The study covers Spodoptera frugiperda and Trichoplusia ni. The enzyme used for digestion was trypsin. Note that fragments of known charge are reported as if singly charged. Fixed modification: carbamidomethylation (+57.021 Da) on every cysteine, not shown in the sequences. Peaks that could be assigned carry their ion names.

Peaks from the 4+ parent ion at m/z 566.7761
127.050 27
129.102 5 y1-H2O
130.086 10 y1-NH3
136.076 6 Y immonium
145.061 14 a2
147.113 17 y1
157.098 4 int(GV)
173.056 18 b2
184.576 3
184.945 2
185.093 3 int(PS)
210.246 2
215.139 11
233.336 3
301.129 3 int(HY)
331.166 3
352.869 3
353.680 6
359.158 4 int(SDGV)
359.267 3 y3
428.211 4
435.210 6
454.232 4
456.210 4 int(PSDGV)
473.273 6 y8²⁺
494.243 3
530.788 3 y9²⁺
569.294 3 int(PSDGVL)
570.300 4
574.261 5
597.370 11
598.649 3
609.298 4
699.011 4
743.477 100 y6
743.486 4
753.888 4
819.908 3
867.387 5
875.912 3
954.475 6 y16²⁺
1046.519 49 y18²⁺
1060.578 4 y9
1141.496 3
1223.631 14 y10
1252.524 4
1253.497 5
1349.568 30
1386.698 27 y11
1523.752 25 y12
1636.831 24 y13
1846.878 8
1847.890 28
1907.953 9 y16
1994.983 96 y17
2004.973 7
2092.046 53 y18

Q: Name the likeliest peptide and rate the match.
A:
* GDPSDGVLHYYDSDIRDIVK [very strong]